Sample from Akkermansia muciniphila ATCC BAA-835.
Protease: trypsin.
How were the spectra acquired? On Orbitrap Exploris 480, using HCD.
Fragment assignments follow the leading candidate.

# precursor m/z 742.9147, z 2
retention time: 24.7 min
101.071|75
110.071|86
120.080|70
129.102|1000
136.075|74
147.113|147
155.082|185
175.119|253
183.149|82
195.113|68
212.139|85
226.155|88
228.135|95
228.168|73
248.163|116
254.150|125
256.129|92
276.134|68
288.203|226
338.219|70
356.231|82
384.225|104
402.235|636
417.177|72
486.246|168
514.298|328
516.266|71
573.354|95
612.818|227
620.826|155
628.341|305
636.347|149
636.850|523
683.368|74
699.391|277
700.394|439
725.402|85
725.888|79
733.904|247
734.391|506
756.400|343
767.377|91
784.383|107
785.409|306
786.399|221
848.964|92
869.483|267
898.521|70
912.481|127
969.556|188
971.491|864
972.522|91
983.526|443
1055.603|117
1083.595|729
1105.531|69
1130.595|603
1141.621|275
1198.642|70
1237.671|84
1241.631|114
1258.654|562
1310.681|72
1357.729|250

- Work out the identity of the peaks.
  120.080 F immonium | 129.102 a2 | 147.113 y1 | 248.163 y2 | 256.129 int(PGT) | 384.225 y4-H2O | 402.235 y4 | 573.354 b5 | 683.368 y7-NH3 | 700.394 y7 | 733.904 p-H2O(2+) | 734.391 p-NH3(2+) | 898.521 b8 | 912.481 y9 | 969.556 b9 | 1055.603 a10 | 1083.595 b10 | 1198.642 y11-NH3 | 1237.671 b12

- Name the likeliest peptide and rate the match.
  GVLFRPDIANPGTK
Estimated confidence: 0.99

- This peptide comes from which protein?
  Alpha-2-macroglobulin domain protein (Amuc_1565, B2ULJ9), residues 706 to 719.

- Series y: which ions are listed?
  y1, y2, y4, y7 and y9.

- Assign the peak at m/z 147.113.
  The peak at m/z 147.113 comes from y1, that is, the last residue (K), charge 1+.

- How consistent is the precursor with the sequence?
  Referenced to the computed m/z of 742.9146, the error is +0.1 ppm.